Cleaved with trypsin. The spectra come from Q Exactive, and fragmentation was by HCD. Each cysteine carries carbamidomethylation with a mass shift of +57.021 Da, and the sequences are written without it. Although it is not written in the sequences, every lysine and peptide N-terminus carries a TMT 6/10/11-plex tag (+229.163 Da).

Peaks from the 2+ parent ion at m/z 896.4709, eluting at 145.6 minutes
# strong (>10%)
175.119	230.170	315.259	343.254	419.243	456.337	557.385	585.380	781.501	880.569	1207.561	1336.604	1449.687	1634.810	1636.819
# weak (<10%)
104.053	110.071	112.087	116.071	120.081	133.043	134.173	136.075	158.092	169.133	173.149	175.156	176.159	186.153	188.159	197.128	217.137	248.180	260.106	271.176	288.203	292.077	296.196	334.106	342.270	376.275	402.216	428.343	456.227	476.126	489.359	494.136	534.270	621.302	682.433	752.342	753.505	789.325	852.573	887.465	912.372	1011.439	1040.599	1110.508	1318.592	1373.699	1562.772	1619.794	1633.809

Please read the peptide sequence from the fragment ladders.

The neutral mass is 1790.927 Da for the 2+ precursor at m/z 896.4709.

y ladder as read from the C-terminus, with water plus a proton (19.018) as the base:
y1 175.119: +156.101 = R
y2 288.203: +113.084 = L/I
y3 419.243: +131.040 = M
y4 534.270: +115.027 = D
y5 621.302: +87.032 = S
y6 752.342: +131.040 = M
y7 912.372: +160.030 = C(+57.02)
y8 1011.439: +99.067 = V
y9 1110.508: +99.069 = V
y10 1207.561: +97.053 = P
y11 1336.604: +129.043 = E
y12 1449.687: +113.083 = L/I
MH+ exceeds the last y ion by 342.25, corresponding to L/I with the terminal +229.16

In the b series, reading runs from the N-terminus and begins at a proton (1.007):
b1 343.254: +342.247 = L/I with the terminal +229.16
b2 456.337: +113.083 = L/I
b3 585.380: +129.043 = E
b4 682.433: +97.053 = P
b5 781.501: +99.068 = V
b6 880.569: +99.068 = V
b7 1040.599: +160.030 = C(+57.02)
b(n) 1373.699: +333.100 = perhaps M(+15.99) + W (order unknown)
From the final b ion to the full peptide (MH+, water subtracted): 400.22 = a gap that this step does not resolve

For the matched peptide, LLEPVVCMSDMLR, the calculated mass is 1790.930 Da. The steps do not tell L from I, so the letters chosen there are not shown by the ladders.

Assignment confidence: 99%
Marked peaks: y1 = 175.12, y2 = 288.20, y3 = 419.24, y4 = 534.27, y5 = 621.30, y6 = 752.34, y7 = 912.37, y8 = 1011.44, y9 = 1110.51, y10 = 1207.56, y11 = 1336.60, y12 = 1449.69, b1 = 343.25, b2 = 456.34, b3 = 585.38, b4 = 682.43, b5 = 781.50, b6 = 880.57, b7 = 1040.60, b10 = 1373.70, y1-NH3 = 158.09, y2-NH3 = 271.18, y3-NH3 = 402.22, y11-H2O = 1318.59, a1 = 315.26, a2 = 428.34, a3 = 557.39, a5 = 753.51, a6 = 852.57, parent-H2O++ = 887.47, internal PV-CO = 169.13, internal PV = 197.13, internal VC = 260.11, internal CM = 292.08, internal PVV = 296.20, internal MSD = 334.11, internal PVVC = 456.23, internal CMSD = 494.14, imm(M) = 104.05, imm(R-NH3) = 112.09, imm(C(cam)) = 133.04, cleaved tag = 230.17